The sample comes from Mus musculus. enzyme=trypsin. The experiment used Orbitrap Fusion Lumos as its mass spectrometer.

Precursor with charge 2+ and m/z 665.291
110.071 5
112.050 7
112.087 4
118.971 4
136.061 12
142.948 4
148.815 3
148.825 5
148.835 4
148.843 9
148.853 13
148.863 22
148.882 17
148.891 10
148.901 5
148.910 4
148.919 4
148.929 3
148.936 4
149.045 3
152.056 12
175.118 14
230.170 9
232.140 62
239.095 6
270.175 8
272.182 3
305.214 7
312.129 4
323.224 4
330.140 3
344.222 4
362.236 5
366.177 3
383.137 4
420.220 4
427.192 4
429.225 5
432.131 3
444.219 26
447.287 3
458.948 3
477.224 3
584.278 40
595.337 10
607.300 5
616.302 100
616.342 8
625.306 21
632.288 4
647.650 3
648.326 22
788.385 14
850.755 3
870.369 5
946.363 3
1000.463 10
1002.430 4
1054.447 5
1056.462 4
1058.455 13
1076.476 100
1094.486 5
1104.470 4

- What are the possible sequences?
  (+304.21)-GNGDAS(+79.97)PDGR (prob. 99%)

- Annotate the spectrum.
  112.087  imm(R-NH3)
175.118  y1
232.140  y2
305.214  cleaved tag
330.140  y3-NH3
362.236  b1
427.192  y4-NH3
444.219  y4
584.278  y6-H3PO4
616.302  precursor-H3PO4²⁺
648.326  b4
788.385  b6-H3PO4
870.369  y9-H3PO4
1000.463  b8-H3PO4

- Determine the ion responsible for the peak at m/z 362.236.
  That's b1 at m/z 362.236, in other words the first residue (G), charge 1+.

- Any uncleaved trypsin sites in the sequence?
  Count: 0.

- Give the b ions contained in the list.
  b1 and b4.